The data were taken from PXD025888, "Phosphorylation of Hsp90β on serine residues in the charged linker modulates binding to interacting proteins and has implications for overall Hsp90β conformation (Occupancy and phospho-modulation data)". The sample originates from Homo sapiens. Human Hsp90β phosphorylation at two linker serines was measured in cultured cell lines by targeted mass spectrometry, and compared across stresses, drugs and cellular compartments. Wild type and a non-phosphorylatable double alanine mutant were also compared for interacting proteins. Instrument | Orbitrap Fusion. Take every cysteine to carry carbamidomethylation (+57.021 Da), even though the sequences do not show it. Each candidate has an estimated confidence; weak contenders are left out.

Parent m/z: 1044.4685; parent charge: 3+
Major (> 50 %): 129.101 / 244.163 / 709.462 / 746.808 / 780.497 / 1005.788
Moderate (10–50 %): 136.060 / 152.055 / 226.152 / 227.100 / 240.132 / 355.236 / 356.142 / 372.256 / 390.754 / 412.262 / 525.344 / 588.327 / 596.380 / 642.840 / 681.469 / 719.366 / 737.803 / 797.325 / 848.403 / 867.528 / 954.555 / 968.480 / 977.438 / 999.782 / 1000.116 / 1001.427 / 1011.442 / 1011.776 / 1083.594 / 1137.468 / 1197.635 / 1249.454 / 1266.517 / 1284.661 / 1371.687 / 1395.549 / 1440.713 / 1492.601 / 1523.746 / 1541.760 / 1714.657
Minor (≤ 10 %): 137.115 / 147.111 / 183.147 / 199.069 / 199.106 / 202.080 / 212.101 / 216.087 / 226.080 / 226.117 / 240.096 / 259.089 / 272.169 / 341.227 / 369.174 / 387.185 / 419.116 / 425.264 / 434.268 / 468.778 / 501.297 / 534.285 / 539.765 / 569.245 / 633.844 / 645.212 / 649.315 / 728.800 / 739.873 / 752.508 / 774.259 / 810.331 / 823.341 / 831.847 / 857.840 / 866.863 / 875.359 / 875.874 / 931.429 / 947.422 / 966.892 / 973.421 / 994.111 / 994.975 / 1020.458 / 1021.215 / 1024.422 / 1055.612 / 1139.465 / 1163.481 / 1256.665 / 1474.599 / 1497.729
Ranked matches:
- RLAALALASSENSSS(ph)TPEECEEMSEKPK - 0.50
- RLAALALASSENSSST(ph)PEECEEMSEKPK - 0.40
The peaks do not settle the modification site.
Source protein: Nucleolar protein 56 (NOP56, O00567) | Position in protein: 453-480
Peak annotations for the leading candidate: y1-H2O 129.101, y1 147.111, int(TP) 199.106, int(NS) 202.080, y2-H2O 226.152, int(PE) 227.100, y2 244.163, int(EE) 259.089, b3 341.227, b7²⁺ 355.236, int(PEE) 356.142, y3 372.256, b8²⁺ 390.754, b4 412.262, int(EEC) 419.116, b9-H2O²⁺ 425.264, b9²⁺ 434.268, b10-H2O²⁺ 468.778, y4 501.297, b5 525.344, y9²⁺ 569.245, y5 588.327, b6 596.380, b13-H2O²⁺ 633.844, b13²⁺ 642.840, int(PEECE) 645.212, a7 681.469, b7 709.462, y6 719.366, y12-H2O²⁺ 737.803, y12²⁺ 746.808, a8 752.508, int(PEECEE) 774.259, b8 780.497, y13²⁺ 797.325, y14-H3PO4²⁺ 831.847, y7 848.403, b9 867.528, y15-H3PO4²⁺ 875.359, y15-H3PO4²⁺ 13C 875.874, b10 954.555, y8 977.438, prec-H3PO4³⁺ 1011.776, a11 1055.612, b11 1083.594, y9 1137.468, b12 1197.635, a13 1256.665, y10 1266.517, b13 1284.661, b14 1371.687, y11 1395.549, b15-H3PO4 1440.713, y12-H2O 1474.599, y12 1492.601, b16-H3PO4 1541.760